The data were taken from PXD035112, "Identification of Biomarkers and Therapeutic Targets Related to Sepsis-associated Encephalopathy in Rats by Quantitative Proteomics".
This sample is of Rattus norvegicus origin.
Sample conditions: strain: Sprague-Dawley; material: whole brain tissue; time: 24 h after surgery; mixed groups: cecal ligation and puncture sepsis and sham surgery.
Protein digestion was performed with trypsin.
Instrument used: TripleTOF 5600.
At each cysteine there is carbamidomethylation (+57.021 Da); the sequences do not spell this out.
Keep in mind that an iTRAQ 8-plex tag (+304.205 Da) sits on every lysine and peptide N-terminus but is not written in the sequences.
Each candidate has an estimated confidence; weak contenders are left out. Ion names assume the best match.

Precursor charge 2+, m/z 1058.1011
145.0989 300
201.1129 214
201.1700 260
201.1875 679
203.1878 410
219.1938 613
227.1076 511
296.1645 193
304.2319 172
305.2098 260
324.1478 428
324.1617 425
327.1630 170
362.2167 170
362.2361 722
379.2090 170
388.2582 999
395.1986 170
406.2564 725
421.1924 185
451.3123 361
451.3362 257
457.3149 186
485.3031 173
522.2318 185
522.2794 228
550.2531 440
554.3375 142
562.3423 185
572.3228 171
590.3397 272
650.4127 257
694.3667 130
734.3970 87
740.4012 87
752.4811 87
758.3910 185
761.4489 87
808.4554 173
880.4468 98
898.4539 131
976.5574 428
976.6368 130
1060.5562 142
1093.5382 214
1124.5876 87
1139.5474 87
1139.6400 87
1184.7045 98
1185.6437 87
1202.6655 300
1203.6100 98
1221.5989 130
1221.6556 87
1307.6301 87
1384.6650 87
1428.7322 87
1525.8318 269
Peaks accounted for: y1 451.31, y3 650.41, y7 976.56, y9 1202.67, y11 1428.73, y12 1525.83, b1 406.26, b3 590.34, y9-17 1185.64, b2-18 485.30, b3-18 572.32, a3 562.34, int. PAGT 327.16, whole tag 305.21
Peptide candidates:
1. TPSPPEPEPAGTAQK (highly likely)
Modified residues: only the fixed ones
Elemental formula: C79[13C]14H151N23[15N]2O30
Calculated mass: 2114.1469 Da
Error: +19.3 ppm
Share of listed intensity explained: 26%
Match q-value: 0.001
Source protein: Breast carcinoma-amplified sequence 1 homolog (Bcas1, Q3ZB98)
Protein positions: 480-494
Order not fixed by the main ion series: P2-S3, P5-E6, P7-E8, P9-T12, A13-Q14